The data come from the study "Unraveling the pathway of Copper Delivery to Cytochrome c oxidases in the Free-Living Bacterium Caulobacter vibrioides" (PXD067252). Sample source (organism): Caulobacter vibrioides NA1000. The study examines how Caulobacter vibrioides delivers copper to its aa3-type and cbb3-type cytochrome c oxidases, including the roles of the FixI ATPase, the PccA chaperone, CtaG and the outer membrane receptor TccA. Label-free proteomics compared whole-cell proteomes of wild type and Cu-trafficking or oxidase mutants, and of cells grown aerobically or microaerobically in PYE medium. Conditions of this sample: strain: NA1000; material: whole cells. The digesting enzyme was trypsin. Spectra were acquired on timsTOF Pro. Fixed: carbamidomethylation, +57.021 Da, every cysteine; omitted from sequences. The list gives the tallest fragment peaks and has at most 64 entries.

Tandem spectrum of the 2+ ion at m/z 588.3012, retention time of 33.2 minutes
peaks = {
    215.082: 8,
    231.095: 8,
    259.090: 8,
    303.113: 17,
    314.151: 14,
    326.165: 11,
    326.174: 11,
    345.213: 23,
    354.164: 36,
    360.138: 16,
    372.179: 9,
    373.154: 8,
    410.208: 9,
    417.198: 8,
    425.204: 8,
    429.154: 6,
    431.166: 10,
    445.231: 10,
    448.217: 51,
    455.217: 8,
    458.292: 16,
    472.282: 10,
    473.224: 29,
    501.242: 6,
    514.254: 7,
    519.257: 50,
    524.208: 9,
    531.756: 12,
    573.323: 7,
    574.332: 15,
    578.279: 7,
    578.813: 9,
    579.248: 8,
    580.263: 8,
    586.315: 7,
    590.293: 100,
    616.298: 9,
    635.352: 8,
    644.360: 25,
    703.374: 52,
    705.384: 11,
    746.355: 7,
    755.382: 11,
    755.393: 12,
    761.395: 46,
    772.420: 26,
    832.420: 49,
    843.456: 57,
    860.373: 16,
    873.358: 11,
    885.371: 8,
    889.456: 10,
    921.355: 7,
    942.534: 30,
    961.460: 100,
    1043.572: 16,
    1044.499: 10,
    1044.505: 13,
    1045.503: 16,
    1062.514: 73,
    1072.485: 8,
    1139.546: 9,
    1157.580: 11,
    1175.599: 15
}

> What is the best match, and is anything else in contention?
ITEELAAWDK - 0.99

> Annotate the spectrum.
326.174 b3-18; 354.164 int. EEL-18; 360.138 int. TEE; 372.179 int. EEL; 445.231 a4; 448.217 y3; 455.217 b4-18; 473.224 b4; 501.242 y4-18; 519.257 y4; 531.756 y9^2; 586.315 b5; 590.293 y5; 703.374 y6; 832.420 y7; 961.460 y8; 1044.499 y9-18; 1045.503 y9-17; 1062.514 y9; 1175.599 prec

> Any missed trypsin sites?
Count: 0.

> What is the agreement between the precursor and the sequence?
Referenced to the computed m/z of 588.3008, the error is +0.7 ppm.

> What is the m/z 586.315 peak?
Ion: b5. m/z: 586.315. Corresponds to the first 5 residues (ITEEL), charge 1+.